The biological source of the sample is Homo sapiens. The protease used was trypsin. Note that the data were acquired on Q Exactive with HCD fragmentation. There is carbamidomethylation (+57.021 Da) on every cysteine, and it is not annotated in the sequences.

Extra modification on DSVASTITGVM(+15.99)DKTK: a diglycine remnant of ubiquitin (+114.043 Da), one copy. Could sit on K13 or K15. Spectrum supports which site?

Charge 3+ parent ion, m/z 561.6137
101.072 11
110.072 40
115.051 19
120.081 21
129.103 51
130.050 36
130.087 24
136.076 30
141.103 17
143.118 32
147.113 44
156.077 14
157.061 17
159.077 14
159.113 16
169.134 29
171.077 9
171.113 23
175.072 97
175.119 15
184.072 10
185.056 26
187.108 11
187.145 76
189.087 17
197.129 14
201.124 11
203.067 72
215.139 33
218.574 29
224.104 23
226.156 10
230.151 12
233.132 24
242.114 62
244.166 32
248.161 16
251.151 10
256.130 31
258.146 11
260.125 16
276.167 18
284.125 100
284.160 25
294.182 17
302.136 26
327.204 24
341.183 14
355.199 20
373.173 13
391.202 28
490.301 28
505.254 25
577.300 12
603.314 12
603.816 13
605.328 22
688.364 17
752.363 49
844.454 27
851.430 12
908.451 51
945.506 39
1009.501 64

The position is K13, as in DSVASTITGVM(+15.99)DK(+114.04)TK. Ion(s) y1 at 147.113 and y2 at 248.161: match for K13, no match for K15.

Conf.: secure
Peak identities: 284.125 is b3-H2O | 175.072 is a2 | 187.145 is int(TI-CO) | 203.067 is b2 | 1009.501 is y8 | 242.114 is int(AST-H2O) | 908.451 is y7 | 129.103 is y1-H2O | 752.363 is y5 | 147.113 is y1 | 945.506 is y8-CH4SO | 215.139 is int(TI) | 143.118 is int(VA-CO) | 490.301 is y3 | 844.454 is y7-CH4SO | 302.136 is b3 | 185.056 is b2-H2O | 505.254 is y8 2+ | 130.087 is y1-NH3 | 171.113 is int(VA) | 605.328 is y4 | 688.364 is y5-CH4SO | 189.087 is int(ST) | 260.125 is int(AST) | 159.113 is int(SV-CO) | 248.161 is y2 | 197.129 is int(TI-H2O) | 159.077 is int(AS) | 603.816 is y10-H2O 2+ M+1 | 373.173 is b4 | 603.314 is y10-H2O 2+ | 851.430 is y6 | 230.151 is y2-H2O | 187.108 is int(SV) | 258.146 is int(SVA) | 171.077 is int(ST-H2O)